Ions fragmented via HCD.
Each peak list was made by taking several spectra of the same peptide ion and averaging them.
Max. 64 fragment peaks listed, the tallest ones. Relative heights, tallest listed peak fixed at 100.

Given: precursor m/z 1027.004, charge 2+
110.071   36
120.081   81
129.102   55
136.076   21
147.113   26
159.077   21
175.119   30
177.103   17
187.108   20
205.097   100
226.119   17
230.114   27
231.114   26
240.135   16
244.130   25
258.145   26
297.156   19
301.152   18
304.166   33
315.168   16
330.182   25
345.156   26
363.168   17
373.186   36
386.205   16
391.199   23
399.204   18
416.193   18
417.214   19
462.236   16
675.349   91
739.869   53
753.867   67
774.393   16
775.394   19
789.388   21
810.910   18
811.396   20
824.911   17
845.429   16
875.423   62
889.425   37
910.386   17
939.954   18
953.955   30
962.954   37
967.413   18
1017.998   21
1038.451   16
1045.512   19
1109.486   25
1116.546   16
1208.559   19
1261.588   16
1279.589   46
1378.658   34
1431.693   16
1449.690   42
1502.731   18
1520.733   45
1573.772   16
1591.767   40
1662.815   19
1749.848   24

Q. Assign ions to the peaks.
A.
120.081 → Imm-F
129.102 → y1-H2O
147.113 → y1
159.077 → internal SA
177.103 → a2
187.108 → internal VS
205.097 → b2
226.119 → internal AGP
230.114 → internal SAA
240.135 → internal VSA-H2O
244.130 → internal GVS
258.145 → internal VSA
297.156 → internal AAGP
301.152 → internal SAAA
304.166 → b3
315.168 → internal GVSA
373.186 → b4-H2O
391.199 → b4
462.236 → b5
675.349 → b8
875.423 → y19^2
910.386 → y8
967.413 → y9
1017.998 → precursor-H2O^2
1038.451 → y10
1109.486 → y11
1208.559 → y12
1261.588 → y13-H2O
1279.589 → y13
1378.658 → y14
1431.693 → y15-H2O
1449.690 → y15
1502.731 → y16-H2O
1520.733 → y16
1573.772 → y17-H2O
1591.767 → y17
1662.815 → y18
1749.848 → y19

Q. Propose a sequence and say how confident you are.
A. FGVSAAAAVAVAAGPVEAAEEK with a potassium ion in place of a proton (+37.956 Da); the site is not settled
Match probability: 0.99

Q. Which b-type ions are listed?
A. b2, b3, b4, b5 and b8.